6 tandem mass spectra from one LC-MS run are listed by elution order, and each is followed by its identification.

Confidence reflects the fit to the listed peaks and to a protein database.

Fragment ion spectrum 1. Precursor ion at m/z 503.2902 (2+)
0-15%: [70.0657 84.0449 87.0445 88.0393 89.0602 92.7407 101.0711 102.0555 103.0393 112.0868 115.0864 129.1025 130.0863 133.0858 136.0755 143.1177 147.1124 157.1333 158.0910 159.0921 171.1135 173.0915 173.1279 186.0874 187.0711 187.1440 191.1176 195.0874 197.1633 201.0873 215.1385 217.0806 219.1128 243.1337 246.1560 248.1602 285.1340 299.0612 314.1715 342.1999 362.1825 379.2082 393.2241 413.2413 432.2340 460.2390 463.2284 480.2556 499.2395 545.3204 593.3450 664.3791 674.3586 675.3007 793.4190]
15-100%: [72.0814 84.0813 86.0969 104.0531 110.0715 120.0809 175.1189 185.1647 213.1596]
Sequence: VIEAITGFR
Match probability: 0.99
Precursor mass error: +0.4 ppm
Fragment assignments: 86.0969 = imm L/I, 185.1647 = a2, 72.0814 = imm V, 120.0809 = imm F, 213.1596 = b2, 175.1189 = y1, 664.3791 = y6, 480.2556 = y4, 593.3450 = y5, 379.2082 = y3, 793.4190 = y7, 187.1440 = internal IT-CO, 215.1385 = internal IT, 84.0449 = imm E-H2O, 201.0873 = internal EA, 243.1337 = internal IE, 158.0910 = y1-NH3, 102.0555 = imm E, 314.1715 = internal IEA, 342.1999 = b3, 173.0915 = internal EA-CO, 362.1825 = y3-NH3, 413.2413 = b4, 112.0868 = imm R-NH3, 463.2284 = y4-NH3

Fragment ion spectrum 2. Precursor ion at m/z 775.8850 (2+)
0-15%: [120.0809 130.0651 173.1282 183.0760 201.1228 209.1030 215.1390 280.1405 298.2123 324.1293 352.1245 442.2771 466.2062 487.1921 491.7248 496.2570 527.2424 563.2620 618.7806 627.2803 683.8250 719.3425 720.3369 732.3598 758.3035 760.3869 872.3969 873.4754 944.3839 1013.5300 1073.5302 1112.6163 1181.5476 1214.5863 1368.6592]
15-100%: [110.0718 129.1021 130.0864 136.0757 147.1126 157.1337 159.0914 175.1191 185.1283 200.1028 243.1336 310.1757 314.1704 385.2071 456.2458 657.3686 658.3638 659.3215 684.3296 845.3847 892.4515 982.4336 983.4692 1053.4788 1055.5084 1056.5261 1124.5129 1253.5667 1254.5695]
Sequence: IAIEAAHADYWYK
Match probability: 0.99
Precursor mass error: -0.7 ppm
Fragment assignments: 185.1283 = b2, 310.1757 = y2, 157.1337 = a2, 136.0757 = imm Y, 147.1126 = y1, 129.1021 = y1-H2O, 159.0914 = imm W, 982.4336 = y7, 1124.5129 = y9, 314.1704 = internal AIE, 130.0864 = y1-NH3, 845.3847 = y6, 1055.5084 = b10, 1053.4788 = y8, 659.3215 = y4, 892.4515 = b9, 110.0718 = imm H, 1254.5695 = y10 M+1, 385.2071 = internal AIEA, 243.1336 = internal IE, 1253.5667 = y10, 298.2123 = b3, 496.2570 = y3, 209.1030 = internal AH, 683.8250 = y11++, 627.2803 = y10++, 491.7248 = y7++, 324.1293 = internal HAD, 527.2424 = y8++, 215.1390 = internal IE-CO, 487.1921 = internal HADY, 719.3425 = y12++, 280.1405 = internal AAH

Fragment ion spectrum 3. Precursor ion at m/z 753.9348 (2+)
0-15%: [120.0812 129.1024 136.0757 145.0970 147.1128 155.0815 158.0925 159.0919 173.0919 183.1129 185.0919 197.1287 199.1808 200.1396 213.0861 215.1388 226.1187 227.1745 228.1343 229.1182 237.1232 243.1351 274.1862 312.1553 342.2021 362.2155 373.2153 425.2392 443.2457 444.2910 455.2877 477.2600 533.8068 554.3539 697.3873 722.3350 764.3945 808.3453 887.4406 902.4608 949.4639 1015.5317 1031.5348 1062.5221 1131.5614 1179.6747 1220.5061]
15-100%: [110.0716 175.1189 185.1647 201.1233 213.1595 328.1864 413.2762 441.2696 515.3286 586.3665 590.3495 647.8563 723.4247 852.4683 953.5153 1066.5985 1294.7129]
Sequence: IVDLLTEHAAAVVR
Match probability: 0.99
Precursor mass error: -1.0 ppm
Fragment assignments: 328.1864 = b3, 953.5153 = y9, 723.4247 = y7, 1066.5985 = y10, 185.1647 = a2, 852.4683 = y8, 175.1189 = y1, 586.3665 = y6, 1294.7129 = y12, 441.2696 = b4, 213.1595 = b2, 110.0716 = imm H, 647.8563 = y12++, 413.2762 = a4, 201.1233 = internal DL-CO, 515.3286 = y5, 590.3495 = y11++, 477.2600 = y9++, 342.2021 = internal DLL, 229.1182 = internal DL, 215.1388 = internal LT, 533.8068 = y10++, 362.2155 = y7++, 197.1287 = internal LT-H2O, 1179.6747 = y11, 227.1745 = internal LL, 199.1808 = internal LL-CO, 444.2910 = y4, 697.3873 = y13++, 274.1862 = y2, 158.0925 = y1-NH3, 443.2457 = internal DLLT, 554.3539 = b5

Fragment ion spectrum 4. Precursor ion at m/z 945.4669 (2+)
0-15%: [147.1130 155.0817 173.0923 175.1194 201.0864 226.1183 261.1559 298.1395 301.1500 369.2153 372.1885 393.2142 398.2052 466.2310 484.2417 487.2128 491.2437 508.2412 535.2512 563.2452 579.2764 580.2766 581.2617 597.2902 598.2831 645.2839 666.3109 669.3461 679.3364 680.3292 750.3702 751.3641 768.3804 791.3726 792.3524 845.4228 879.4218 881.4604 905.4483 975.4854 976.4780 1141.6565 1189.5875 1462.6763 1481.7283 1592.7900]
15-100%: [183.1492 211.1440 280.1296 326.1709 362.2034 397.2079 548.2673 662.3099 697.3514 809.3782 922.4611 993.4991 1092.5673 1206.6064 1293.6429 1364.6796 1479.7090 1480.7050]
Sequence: EAPLDASNVAIFNGETNK
Match probability: 0.99
Precursor mass error: +1.4 ppm
Fragment assignments: 326.1709 = internal PLD, 993.4991 = y9, 809.3782 = y7, 183.1492 = internal PL-CO, 662.3099 = y6, 397.2079 = internal APLD, 1293.6429 = y12, 922.4611 = y8, 548.2673 = y5, 362.2034 = y3, 211.1440 = internal PL, 1480.7050 = y14 M+1, 1479.7090 = y14, 1092.5673 = y10, 1364.6796 = y13, 1206.6064 = y11, 280.1296 = b3-H2O, 261.1559 = y2, 508.2412 = b5-H2O, 598.2831 = internal PLDASN, 298.1395 = b3, 845.4228 = y16++, 484.2417 = internal PLDAS, 201.0864 = b2, 579.2764 = b6-H2O, 879.4218 = b9-H2O, 372.1885 = internal ASNV, 173.0923 = a2, 792.3524 = y7-NH3, 645.2839 = y6-NH3, 147.1130 = y1, 791.3726 = y7-H2O, 1592.7900 = y15, 976.4780 = y9-NH3, 301.1500 = internal SNV, 1462.6763 = y14-NH3, 1189.5875 = y11-NH3, 975.4854 = y9-H2O, 393.2142 = b4-H2O, 666.3109 = b7-H2O, 491.2437 = y4, 597.2902 = b6

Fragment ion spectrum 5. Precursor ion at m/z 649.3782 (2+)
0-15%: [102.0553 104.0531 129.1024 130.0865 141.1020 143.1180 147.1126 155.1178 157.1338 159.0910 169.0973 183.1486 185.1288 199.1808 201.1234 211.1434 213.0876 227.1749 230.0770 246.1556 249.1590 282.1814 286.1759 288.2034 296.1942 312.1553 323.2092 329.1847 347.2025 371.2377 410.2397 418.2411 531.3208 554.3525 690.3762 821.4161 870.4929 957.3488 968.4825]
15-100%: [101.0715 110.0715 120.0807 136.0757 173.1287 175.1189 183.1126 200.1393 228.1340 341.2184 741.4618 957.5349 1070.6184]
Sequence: NLLSEPLLATAR
Match probability: 0.99
Precursor mass error: +1.3 ppm
Fragment assignments: 200.1393 = a2, 741.4618 = y7, 957.5349 = y9, 228.1340 = b2, 1070.6184 = y10, 175.1189 = y1, 341.2184 = b3, 183.1126 = internal LS-H2O, 173.1287 = internal LS-CO, 201.1234 = internal LS, 371.2377 = y7++, 185.1288 = internal LA, 183.1486 = internal PL-CO, 102.0553 = imm E, 323.2092 = b3-H2O, 211.1434 = internal PL, 418.2411 = y4, 157.1338 = internal LA-CO, 227.1749 = internal LL, 347.2025 = y3, 199.1808 = internal LL-CO, 531.3208 = y5, 286.1759 = internal LAT, 410.2397 = b4-H2O, 246.1556 = y2

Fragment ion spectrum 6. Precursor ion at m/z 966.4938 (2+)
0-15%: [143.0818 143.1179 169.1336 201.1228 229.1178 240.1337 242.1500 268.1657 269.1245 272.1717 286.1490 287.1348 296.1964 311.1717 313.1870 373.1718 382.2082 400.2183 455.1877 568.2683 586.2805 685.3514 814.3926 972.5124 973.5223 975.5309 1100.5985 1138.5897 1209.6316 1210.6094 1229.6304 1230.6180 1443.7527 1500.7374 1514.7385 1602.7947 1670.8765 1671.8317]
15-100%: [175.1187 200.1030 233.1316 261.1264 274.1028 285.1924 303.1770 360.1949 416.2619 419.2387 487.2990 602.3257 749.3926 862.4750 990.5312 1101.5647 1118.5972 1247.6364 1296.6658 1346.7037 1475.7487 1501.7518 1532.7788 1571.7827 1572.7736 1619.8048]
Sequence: AAGLSGEVEQQLFDALQR
Match probability: 0.99
Precursor mass error: -0.9 ppm
Fragment assignments: 487.2990 = y4, 1247.6364 = y10, 1346.7037 = y11, 1619.8048 = y14, 749.3926 = y6, 1532.7788 = y13, 200.1030 = b3, 862.4750 = y7, 1118.5972 = y9, 602.3257 = y5, 990.5312 = y8, 285.1924 = a4, 175.1187 = y1, 1101.5647 = y9-NH3, 303.1770 = y2, 416.2619 = y3, 1475.7487 = y12, 274.1028 = internal SGE, 1229.6304 = y10-H2O, 143.0818 = b2, 313.1870 = b4, 1230.6180 = y10-NH3, 229.1178 = internal EV, 685.3514 = b8, 201.1228 = internal LS, 586.2805 = b7, 373.1718 = internal SGEV, 568.2683 = b7-H2O, 286.1490 = y2-NH3, 242.1500 = internal QL, 400.2183 = b5, 382.2082 = b5-H2O, 814.3926 = b9

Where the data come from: Enzyme used for proteolysis: trypsin. Run on Q Exactive.